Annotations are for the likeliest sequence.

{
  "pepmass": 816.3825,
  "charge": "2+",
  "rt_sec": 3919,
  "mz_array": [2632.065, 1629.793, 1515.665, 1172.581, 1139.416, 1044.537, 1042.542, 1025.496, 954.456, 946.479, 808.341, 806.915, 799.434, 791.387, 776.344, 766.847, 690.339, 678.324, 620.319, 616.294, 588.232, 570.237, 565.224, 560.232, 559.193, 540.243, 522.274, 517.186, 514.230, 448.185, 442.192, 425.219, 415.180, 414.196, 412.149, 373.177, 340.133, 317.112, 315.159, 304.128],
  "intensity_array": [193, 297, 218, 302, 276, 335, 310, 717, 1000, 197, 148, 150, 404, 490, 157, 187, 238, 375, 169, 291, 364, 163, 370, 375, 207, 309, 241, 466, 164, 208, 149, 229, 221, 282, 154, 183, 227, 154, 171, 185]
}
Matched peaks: 690.339 [y6] | 791.387 [y7] | 954.456 [y8] | 1025.496 [y9] | 1172.581 [y10] | 373.177 [b4] | 442.192 [b5-H2O]
Suggested sequence: LSGDSFAYTDESLAR, probability 0.90
Calculated monoisotopic mass: 1630.7475 Da; Mass error: +1.8 ppm; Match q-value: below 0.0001; Organism: Schizosaccharomyces pombe; Observed mass: 1630.750 Da

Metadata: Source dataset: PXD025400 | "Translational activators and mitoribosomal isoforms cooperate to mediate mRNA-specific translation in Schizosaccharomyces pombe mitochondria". organism=Schizosaccharomyces pombe 927. The study identifies translational activators (Cbp7, Cbp8) and partners controlling Cytb and Cox1 synthesis in fission yeast mitochondria. cMyc-tagged Cbp7, Mrh5 and Ppr4 were immunoprecipitated from mitochondrial extracts, with an untagged wild type as control, and co-purifying proteins were identified by LC-MS/MS. Proteolysis: trypsin. Spectra from timsTOF Pro.